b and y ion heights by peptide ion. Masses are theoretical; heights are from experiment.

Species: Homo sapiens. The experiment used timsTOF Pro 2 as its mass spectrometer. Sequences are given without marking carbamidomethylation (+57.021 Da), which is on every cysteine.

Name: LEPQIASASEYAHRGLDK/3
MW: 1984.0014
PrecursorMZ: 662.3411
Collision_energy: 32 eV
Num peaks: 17
243.134 11 b2
581.329 29 b5
588.294 24 y10²⁺
588.346 18 y5
623.812 23 y11²⁺
652.366 13 b6
667.328 26 y12²⁺
702.847 75 y13²⁺
725.405 22 y6
759.389 41 y14²⁺
796.442 30 y7
823.418 22 y15²⁺
871.945 100 y16²⁺
936.466 21 y17²⁺
959.506 7 y8
1175.580 15 y10
1404.687 10 y13

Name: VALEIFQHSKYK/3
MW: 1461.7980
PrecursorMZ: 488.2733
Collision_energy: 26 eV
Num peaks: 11
469.248 68 y7²⁺
525.303 95 y4
525.790 68 y8²⁺
590.311 58 y9²⁺
646.854 96 y10²⁺
662.362 68 y5
682.372 100 y11²⁺
790.421 34 y6
937.489 30 y7
938.509 29 b8
1050.573 18 y8

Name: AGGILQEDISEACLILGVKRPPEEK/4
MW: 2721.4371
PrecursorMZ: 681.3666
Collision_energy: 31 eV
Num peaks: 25
299.171 23 b4
412.255 33 b5
520.298 69 y9²⁺
540.314 42 b6
576.840 87 y10²⁺
599.304 32 y5
633.382 42 y11²⁺
669.357 49 b7
689.924 100 y12²⁺
755.405 40 y6
769.940 32 y13²⁺
784.384 73 b8
805.458 52 y14²⁺
869.980 83 y15²⁺
897.468 4 b9
913.496 56 y16²⁺
970.038 6 y17²⁺
982.568 23 y8
1027.551 34 y18²⁺
1039.589 23 y9
1092.073 57 y19²⁺
1113.542 36 b11
1152.674 36 y10
1184.579 12 b12
1265.758 17 y11

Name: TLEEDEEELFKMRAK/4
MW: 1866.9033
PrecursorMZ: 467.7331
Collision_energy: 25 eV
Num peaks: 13
447.273 79 y7²⁺
505.292 44 y4
511.794 100 y8²⁺
576.316 91 y9²⁺
588.251 58 b5
633.386 44 y5
640.837 68 y10²⁺
698.350 84 y11²⁺
717.294 79 b6
747.837 75 b12²⁺
762.872 52 y12²⁺
780.455 62 y6
893.539 39 y7

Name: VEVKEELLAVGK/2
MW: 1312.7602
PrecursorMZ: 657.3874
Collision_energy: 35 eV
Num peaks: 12
303.203 66 y3
487.324 17 y5
585.324 100 b5
600.408 21 y6
714.367 29 b6
729.451 35 y7
858.493 72 y8
986.588 54 y9
1011.572 59 b9
1085.656 46 y10
1110.641 67 b10
1167.662 37 b11

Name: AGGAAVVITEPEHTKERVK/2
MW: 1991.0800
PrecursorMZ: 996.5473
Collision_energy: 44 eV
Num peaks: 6
427.230 100 b6
869.473 64 b10
1123.622 42 y9
1353.712 34 y11
1466.796 81 y12
1664.933 10 y14

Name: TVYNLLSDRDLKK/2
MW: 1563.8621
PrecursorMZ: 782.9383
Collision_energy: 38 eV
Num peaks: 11
591.314 73 b5
659.420 37 y5
704.398 27 b6
774.447 65 y6
861.479 45 y7
974.563 100 y8
1087.647 5 y9
1177.585 6 b10
1201.690 31 y10
1290.669 12 b11
1364.753 62 y11

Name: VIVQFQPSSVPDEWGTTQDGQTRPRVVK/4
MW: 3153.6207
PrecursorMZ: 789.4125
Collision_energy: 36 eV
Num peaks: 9
440.287 17 b4
520.820 89 y9²⁺
692.886 61 y12²⁺
715.414 36 b6
771.921 62 y14²⁺
899.499 44 b8
1035.522 100 y18²⁺
1085.599 15 b10
1220.614 32 y22²⁺

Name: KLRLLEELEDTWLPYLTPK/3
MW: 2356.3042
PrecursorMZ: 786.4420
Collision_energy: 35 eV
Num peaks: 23
244.166 41 y2
441.774 70 b7²⁺
458.297 36 y4
498.316 41 b8²⁺
509.292 49 y8²⁺
562.837 59 b9²⁺
620.351 58 b10²⁺
621.361 33 y5
670.875 35 b11²⁺
718.413 100 y6
763.914 36 b12²⁺
820.456 53 b13²⁺
831.497 74 y7
868.983 36 b14²⁺
882.541 37 b7
995.625 23 b8
1007.056 29 b16²⁺
1017.577 23 y8
1057.580 17 b17²⁺
1118.625 31 y9
1124.667 32 b9
1233.651 41 y10
1340.742 17 b11

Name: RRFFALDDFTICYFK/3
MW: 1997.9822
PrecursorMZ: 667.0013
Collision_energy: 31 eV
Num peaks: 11
396.237 79 b6²⁺
457.245 73 y3
511.264 52 b8²⁺
617.275 63 y4
661.310 100 y10²⁺
678.383 75 b5
730.359 61 y5
771.880 63 b12²⁺
853.411 90 b13²⁺
926.946 47 b14²⁺
1093.502 81 y8

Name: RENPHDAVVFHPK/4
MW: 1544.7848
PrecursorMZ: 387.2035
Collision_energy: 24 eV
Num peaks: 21
244.166 21 y2
286.151 20 b2
317.656 33 b5²⁺
375.170 87 b6²⁺
381.224 18 y3
400.194 21 b3
410.688 35 b7²⁺
456.751 26 y8²⁺
460.223 100 b8²⁺
497.247 37 b4
525.280 18 y9²⁺
528.293 24 y4
627.361 16 y5
634.306 2 b5
651.821 15 b11²⁺
726.430 13 y6
749.333 6 b6
797.467 13 y7
820.370 12 b7
919.438 4 b8
1165.575 13 b10

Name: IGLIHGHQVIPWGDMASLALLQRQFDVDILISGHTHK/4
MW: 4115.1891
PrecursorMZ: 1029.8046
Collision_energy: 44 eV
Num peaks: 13
478.277 91 b9²⁺
579.300 65 y5
704.896 68 b13²⁺
728.420 79 b7
762.410 7 b14²⁺
779.416 91 y7
906.964 83 b17²⁺
955.547 39 b9
1055.567 72 b20²⁺
1068.631 46 b10
1196.161 100 y21²⁺
1383.224 55 y25²⁺
1524.790 82 y27²⁺

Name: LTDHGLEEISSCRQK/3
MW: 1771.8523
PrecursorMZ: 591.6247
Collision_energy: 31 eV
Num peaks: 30
275.171 37 y2
383.187 69 y6²⁺
431.272 26 y3
439.729 100 y7²⁺
448.211 87 b8²⁺
467.225 45 b4
504.753 35 b9²⁺
524.246 46 b5
548.269 71 b10²⁺
591.303 49 y4
591.786 74 b11²⁺
625.314 39 y10²⁺
637.330 34 b6
653.825 54 y11²⁺
671.801 34 b12²⁺
678.335 77 y5
722.354 43 y12²⁺
749.851 52 b13²⁺
765.367 50 y6
766.373 86 b7
779.868 61 y13²⁺
813.881 49 b14²⁺
830.391 41 y14²⁺
878.451 84 y7
895.416 75 b8
1007.494 28 y8
1008.500 33 b9
1095.532 35 b10
1136.536 9 y9
1306.642 28 y11

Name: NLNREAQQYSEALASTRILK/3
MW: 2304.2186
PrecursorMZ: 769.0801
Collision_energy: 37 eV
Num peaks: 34
413.712 45 b7²⁺
451.295 39 y8²⁺
477.741 100 b8²⁺
551.335 46 y10²⁺
559.273 30 b9²⁺
594.851 38 y11²⁺
602.789 47 b10²⁺
627.321 43 b5
630.430 13 y5
667.310 62 b11²⁺
676.383 36 y12²⁺
698.358 38 b6
702.829 73 b12²⁺
717.462 47 y6
759.371 28 b13²⁺
788.499 32 y7
804.441 20 y14²⁺
826.417 33 b7
838.405 30 b15²⁺
901.583 29 y8
904.481 40 y16²⁺
954.475 64 b8
972.620 26 y9
1023.522 40 b18²⁺
1039.553 18 y18²⁺
1080.064 41 b19²⁺
1101.663 23 y10
1117.538 31 b9
1188.695 35 y11
1204.571 12 b10
1333.613 17 b11
1351.758 26 y12
1404.650 3 b12
1517.734 8 b13